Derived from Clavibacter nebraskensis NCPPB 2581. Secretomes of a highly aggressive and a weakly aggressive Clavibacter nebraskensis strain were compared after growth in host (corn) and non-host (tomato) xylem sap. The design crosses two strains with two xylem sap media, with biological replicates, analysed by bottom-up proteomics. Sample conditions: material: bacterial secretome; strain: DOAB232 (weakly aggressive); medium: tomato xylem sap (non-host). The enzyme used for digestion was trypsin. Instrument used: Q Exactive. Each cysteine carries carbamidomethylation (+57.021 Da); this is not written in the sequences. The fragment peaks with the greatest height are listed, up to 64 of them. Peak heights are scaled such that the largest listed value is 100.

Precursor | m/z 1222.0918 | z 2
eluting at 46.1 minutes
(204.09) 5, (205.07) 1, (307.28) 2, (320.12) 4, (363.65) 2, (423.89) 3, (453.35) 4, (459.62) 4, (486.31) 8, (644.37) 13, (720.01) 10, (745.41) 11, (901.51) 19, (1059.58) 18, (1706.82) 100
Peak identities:
* 486.31 = y4
* 644.37 = y6 +GT
* 745.41 = y7 +T
* 901.51 = y9 +GV
* 1059.58 = y11 +SA
* 320.12 = b3-H2O
Top candidate: YSSWITGNTSDATSAGVTGTPTLR
Confidence: 0.60
Not ruled out: n/a
Measured neutral mass: 2442.169 Da